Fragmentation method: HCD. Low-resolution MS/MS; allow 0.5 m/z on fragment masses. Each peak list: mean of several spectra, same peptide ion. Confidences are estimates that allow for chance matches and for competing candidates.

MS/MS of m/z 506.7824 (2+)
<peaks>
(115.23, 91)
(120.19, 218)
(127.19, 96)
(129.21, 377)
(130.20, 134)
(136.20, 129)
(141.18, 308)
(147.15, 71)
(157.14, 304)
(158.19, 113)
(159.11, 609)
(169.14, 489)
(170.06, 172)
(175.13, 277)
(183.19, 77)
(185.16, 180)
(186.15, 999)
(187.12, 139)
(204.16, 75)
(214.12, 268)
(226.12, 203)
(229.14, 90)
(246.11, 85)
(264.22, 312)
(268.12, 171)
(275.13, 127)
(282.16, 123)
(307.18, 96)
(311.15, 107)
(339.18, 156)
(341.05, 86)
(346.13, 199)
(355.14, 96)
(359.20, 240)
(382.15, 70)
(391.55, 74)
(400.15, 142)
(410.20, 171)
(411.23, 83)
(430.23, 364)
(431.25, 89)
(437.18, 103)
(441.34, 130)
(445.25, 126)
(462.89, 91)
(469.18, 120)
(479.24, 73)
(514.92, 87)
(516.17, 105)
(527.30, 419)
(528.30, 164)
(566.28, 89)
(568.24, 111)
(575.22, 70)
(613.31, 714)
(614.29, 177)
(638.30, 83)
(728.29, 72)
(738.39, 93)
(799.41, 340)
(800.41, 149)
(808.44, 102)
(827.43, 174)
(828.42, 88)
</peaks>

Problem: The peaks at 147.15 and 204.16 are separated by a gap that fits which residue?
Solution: It works out to 57.01, which fits glycine (G) (residue mass 57.02).

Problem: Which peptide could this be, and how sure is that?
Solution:
  NVWPAVAAGK (99%)

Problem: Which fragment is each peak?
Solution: 186.15 = a2, 613.31 = y7, 159.11 = immonium W, 799.41 = y8, 214.12 = b2, 346.13 = y4, 614.29 = y7 M+1, 800.41 = y8 M+1, 400.15 = b3, 275.13 = y3, 445.25 = y5, 469.18 = a4, 568.24 = b5, 516.17 = y6, 307.18 = y7^2+, 738.39 = b7, 204.16 = y2, 479.24 = b4-H2O, 147.15 = y1, 382.15 = b3-H2O

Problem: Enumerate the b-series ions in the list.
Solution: b2, b3, b5 and b7.

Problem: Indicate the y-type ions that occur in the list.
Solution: y1, y2, y3, y4, y5, y6, y7 and y8.

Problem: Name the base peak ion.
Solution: The annotation at m/z 186.15 is a2, which stands for the first 2 residues (NV), charge 1+, minus CO.